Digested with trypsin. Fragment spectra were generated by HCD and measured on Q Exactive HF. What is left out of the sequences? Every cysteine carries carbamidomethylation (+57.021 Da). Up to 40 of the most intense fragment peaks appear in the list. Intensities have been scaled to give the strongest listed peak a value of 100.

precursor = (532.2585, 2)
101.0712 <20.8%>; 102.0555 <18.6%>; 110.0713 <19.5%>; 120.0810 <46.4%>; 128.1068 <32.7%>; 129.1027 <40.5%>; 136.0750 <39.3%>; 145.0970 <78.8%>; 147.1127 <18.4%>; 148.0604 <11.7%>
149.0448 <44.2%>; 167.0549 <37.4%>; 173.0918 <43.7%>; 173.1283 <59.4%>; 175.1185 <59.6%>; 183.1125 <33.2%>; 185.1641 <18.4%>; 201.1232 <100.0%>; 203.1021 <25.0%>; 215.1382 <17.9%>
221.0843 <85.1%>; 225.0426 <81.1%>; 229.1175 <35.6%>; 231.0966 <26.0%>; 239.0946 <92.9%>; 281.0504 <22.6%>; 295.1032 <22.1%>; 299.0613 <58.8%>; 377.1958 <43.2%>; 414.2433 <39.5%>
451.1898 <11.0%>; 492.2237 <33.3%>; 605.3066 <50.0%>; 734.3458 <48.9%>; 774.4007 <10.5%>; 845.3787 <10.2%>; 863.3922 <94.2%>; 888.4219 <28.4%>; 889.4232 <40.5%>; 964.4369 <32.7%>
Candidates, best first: {"VTEELDAMR": "very strong"}
Modifications: none; Calculated monoisotopic mass: 1062.5016 Da; Precursor mass error: +0.8 ppm; Order taken from the database: A7-M8
Peak assignments: imm(E) (102.0555) | a2 (173.1283) | y1 (175.1185) | b2-H2O (183.1125) | b2 (201.1232) | y3 (377.1958) | y4 (492.2237) | y5 (605.3066) | y6 (734.3458) | y7-H2O (845.3787) | y7 (863.3922) | y8 (964.4369)